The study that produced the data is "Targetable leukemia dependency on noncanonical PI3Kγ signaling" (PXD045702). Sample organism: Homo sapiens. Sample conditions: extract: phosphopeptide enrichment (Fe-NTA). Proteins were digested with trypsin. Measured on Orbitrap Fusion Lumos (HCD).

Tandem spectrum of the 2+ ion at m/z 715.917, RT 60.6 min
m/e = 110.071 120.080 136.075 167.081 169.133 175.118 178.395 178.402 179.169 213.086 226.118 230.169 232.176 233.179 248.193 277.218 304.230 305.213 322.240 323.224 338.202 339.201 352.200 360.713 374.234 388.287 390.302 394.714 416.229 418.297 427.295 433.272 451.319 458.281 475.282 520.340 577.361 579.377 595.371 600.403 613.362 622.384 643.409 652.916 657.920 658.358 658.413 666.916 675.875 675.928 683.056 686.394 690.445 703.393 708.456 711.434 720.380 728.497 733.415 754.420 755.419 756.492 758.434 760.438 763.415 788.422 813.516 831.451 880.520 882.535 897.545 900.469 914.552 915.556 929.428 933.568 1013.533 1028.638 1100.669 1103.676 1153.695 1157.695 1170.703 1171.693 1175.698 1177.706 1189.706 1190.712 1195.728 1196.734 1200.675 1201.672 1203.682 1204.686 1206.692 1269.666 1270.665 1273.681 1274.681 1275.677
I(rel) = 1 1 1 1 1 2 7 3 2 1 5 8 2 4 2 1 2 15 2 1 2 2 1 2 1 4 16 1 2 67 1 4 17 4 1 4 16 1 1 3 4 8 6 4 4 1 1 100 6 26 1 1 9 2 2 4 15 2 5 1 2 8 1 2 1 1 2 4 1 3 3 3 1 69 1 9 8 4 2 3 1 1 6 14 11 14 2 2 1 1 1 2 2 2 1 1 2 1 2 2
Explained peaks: y1 451.319; y4 788.422; y4^2 394.714; y6 1013.533; b1 418.297; b3 643.409; b4 756.492; b5 813.516; y2-H3PO4 520.340; y3-H3PO4 577.361; y4-H3PO4 690.445; y6-H3PO4 915.556; y6-H3PO4^2 458.281; b6-H3PO4 882.535; a1 390.302; a4 728.497; internal PQ 226.118; internal PQI 339.201; whole tag 305.213
Matches:
* [+304.2071]-LPQIGS[+79.9663]K[+304.2071] - 0.99
Theoretical neutral mass: 1429.8191 Da | Bonds covered: 5 of 6 | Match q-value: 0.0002 | Measured neutral mass: 1429.819 Da